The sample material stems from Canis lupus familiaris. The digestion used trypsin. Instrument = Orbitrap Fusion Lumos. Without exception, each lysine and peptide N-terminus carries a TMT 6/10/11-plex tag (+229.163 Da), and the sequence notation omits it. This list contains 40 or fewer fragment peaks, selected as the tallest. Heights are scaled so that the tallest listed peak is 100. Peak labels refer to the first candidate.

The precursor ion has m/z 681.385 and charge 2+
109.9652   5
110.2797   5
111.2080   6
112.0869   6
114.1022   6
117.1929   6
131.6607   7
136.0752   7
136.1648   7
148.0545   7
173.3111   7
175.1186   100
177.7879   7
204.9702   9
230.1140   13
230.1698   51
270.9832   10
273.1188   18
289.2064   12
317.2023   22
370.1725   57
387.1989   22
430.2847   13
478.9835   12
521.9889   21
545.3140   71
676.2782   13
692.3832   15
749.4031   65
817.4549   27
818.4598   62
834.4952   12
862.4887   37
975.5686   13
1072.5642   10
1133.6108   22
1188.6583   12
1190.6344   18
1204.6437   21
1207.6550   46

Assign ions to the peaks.
175.1186 = y(1) | 387.1989 = y(3) | 817.4549 = y(7) | 317.2023 = b(1) | 430.2847 = b(2) | 545.3140 = b(3) | 692.3832 = b(4) | 749.4031 = b(5) | 862.4887 = b(6) | 975.5686 = b(7) | 273.1188 = y(2)-NH3 | 370.1725 = y(3)-NH3 | 289.2064 = a(1) | 834.4952 = a(6) | 112.0869 = imm(R-NH3) | 230.1698 = cleaved tag

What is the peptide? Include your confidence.
SLDFGIIPDR (99%)

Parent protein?
UV radiation resistance associated (UVRAG, A0A8C0SW64), residues 96 to 105.

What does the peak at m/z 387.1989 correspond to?
m/z 387.1989 represents y(3), namely the last 3 residues (PDR), charge 1+.

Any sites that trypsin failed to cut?
There are none.